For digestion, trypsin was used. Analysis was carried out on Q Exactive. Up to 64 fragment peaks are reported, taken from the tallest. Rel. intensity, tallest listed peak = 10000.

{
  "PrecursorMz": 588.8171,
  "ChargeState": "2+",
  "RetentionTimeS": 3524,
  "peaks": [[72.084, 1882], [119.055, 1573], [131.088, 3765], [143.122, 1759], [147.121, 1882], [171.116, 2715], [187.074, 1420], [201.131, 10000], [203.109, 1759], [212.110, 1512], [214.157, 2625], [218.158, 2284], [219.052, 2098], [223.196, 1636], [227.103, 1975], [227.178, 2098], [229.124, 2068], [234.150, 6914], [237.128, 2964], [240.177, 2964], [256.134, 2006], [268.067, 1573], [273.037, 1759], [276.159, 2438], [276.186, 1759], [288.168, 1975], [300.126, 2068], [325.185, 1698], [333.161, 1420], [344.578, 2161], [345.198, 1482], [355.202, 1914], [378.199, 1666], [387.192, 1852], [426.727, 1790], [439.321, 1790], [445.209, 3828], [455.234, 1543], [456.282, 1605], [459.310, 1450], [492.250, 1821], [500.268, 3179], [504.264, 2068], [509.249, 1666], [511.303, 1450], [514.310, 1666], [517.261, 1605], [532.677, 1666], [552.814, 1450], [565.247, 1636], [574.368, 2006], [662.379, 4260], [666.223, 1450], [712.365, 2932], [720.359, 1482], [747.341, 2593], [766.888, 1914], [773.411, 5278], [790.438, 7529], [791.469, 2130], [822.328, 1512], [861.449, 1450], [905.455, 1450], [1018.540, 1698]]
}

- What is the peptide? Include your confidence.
  SADIQSLDLSK - 0.99

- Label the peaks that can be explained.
  790.438 = y(7) | 234.150 = y(2) | 773.411 = y(7)-NH3 | 662.379 = y(6) | 131.088 = a(2) | 288.168 = y(5)^2+ | 387.192 = b(4) | 1018.540 = y(9)